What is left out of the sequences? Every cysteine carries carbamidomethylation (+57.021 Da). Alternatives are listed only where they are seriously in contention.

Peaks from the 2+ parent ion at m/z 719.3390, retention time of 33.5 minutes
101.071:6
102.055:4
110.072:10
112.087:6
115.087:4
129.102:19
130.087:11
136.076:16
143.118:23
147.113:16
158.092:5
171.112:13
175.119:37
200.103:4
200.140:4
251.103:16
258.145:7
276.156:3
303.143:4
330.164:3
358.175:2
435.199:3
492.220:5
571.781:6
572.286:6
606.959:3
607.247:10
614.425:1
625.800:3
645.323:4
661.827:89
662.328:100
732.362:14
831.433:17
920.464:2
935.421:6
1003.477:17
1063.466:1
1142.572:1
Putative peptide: DYRGDVSAAQAER
Probability: 99%
Also possible: none found
Calculated mass: 1436.6644 Da | Precursor mass error: -0.7 ppm | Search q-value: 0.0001 | Observed mass: 1436.663 Da | Residues whose order the peaks leave open: Y2-R3, S7-A9, Q10-E12
Explained peaks: 101.07 (immonium Q), 102.06 (immonium E), 112.09 (immonium R-NH3), 136.08 (immonium Y), 158.09 (y_1-NH3+), 175.12 (y_1+), 200.10 (internal AQ), 251.10 (a_2+), 258.15 (internal VSA), 358.18 (y_3-NH3+), 435.20 (b_3+), 492.22 (b_4+), 571.78 (y_11-NH3++), 572.29 (y_11-NH3++ M+1), 607.25 (b_5+), 661.83 (y_12++), 662.33 (y_12++ M+1), 732.36 (y_7+), 831.43 (y_8+), 935.42 (b_9+), 1003.48 (y_10+)

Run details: The sample analysed here came from Arabidopsis thaliana. Conditions of this sample: strain: Col-0; material: roots; treatment: naphthyl acetic acid; dose: 5 µM; time: 3 days after treatment (17 days growth); medium: 0.3x Murashige and Skoog, 1% sucrose, liquid; extract: anti-GFP co-immunoprecipitation of crosslinked microsomes. Protease used: trypsin. The mass spectrometer was Q Exactive.